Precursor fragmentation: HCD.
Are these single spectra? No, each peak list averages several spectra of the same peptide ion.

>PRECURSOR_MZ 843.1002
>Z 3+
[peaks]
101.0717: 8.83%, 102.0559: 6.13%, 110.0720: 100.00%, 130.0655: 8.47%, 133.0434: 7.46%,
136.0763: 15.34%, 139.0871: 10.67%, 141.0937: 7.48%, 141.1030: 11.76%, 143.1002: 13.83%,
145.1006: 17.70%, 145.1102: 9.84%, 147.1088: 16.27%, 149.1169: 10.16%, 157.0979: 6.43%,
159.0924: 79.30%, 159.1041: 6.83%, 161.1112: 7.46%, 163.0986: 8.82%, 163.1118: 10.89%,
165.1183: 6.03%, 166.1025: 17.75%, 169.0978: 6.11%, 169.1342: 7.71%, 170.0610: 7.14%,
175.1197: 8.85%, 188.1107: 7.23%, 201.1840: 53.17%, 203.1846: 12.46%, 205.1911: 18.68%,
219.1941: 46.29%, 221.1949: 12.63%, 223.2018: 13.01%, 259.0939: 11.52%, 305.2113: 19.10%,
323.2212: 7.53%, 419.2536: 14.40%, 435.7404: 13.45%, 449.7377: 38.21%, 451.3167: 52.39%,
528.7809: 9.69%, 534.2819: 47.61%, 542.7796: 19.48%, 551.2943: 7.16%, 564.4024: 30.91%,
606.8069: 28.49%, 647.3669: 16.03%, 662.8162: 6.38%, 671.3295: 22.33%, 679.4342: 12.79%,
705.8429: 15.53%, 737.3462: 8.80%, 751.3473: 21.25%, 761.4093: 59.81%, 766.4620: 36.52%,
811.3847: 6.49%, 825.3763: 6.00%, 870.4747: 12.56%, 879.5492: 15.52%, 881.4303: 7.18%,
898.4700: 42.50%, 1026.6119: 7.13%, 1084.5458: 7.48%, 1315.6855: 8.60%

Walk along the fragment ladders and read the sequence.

A neutral mass of 2526.279 Da follows from the precursor at m/z 843.1002 with charge 3+.

y series (read from the C-terminus; start 19.018, water plus a proton):
y1 451.3167: +432.2989 = K(+304.21)
y2 564.4024: +113.0857 = L/I
y3 679.4342: +115.0318 = D
y4 766.4620: +87.0278 = S
y5 879.5492: +113.0872 = L/I
y6 1026.6119: +147.0627 = F
y8 1315.6855: +289.0736 = a mass that would fit C + W
From the end of the y ladder to the whole peptide (MH+): 1211.60 = unidentified residues

The b series is read from the N-terminus and starts from a proton (1.007):
b1 419.2536: +418.2463 = N with the terminal +304.21
b2 534.2819: +115.0283 = D
b3 647.3669: +113.0850 = L/I
b4 761.4093: +114.0424 = N
b5 898.4700: +137.0607 = H
b6 1084.5458: +186.0758 = W

The complement of y 1315.6855 lies 128.06 from b 1084.5458: Q

Combined: (itraq8)-NDLNHWQ[289.0736]FLSDLK(itraq8). These steps give only the mass of each gap. Any L could be I.

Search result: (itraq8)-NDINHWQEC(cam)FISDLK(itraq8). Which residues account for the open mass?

EC(cam) weighs 289.073, for the gap of 289.0736.
Calculated mass 2526.279 Da; observed 2526.279 Da.

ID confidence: 99%
Peak annotations: 101.0717 (Q immonium), 102.0559 (E immonium), 110.0720 (H immonium), 133.0434 (C(cam) immonium), 159.0924 (W immonium), 305.2113 (whole tag), 419.2536 (b1), 449.7377 (b5++), 451.3167 (y1), 534.2819 (b2), 542.7796 (b6++), 564.4024 (y2), 606.8069 (b7++), 647.3669 (b3), 662.8162 (b8-NH3++), 671.3295 (b8++), 679.4342 (y3), 751.3473 (b9++), 761.4093 (b4), 766.4620 (y4), 870.4747 (a5), 879.5492 (y5), 881.4303 (b11++), 898.4700 (b5), 1026.6119 (y6), 1084.5458 (b6), 1315.6855 (y8)